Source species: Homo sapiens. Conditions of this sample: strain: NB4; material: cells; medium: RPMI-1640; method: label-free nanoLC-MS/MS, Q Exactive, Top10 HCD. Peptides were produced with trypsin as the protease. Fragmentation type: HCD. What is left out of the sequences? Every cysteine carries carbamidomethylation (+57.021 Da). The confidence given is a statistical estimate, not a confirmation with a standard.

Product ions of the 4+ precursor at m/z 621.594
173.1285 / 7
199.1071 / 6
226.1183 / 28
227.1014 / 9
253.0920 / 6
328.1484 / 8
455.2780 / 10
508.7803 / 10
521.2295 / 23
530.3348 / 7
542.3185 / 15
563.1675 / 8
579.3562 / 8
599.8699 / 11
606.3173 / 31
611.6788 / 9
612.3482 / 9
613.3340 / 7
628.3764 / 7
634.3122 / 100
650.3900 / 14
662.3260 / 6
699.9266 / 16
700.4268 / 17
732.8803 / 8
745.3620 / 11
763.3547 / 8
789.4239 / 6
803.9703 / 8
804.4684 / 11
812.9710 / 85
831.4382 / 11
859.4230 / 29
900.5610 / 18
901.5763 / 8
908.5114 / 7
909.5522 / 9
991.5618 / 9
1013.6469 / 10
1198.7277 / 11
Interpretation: RFCGLPQPETVGQLGTVLRNLK (strong, 90%)
Modified residues: only the fixed ones | Theoretical neutral mass: 2482.3478 Da | Intensity explained: 71% | Residues whose order the peaks leave open: R1-G4, P6-Q7, P8-E9, T10-V11, G12-Q13, G15-L18, R19-K22
Assigned peaks: {"634.3122": "b5", "812.9710": "y15++", "606.3173": "a5", "859.4230": "b7", "226.1183": "internal PQ", "521.2295": "b4", "900.5610": "y8", "700.4268": "y13++ 13C", "699.9266": "y13++", "542.3185": "y15+++", "1198.7277": "y11", "599.8699": "y11++", "804.4684": "y15-NH3++", "1013.6469": "y9", "227.1014": "internal PE", "803.9703": "y15-H2O++", "328.1484": "internal PET", "530.3348": "y4", "199.1071": "internal PE-CO"}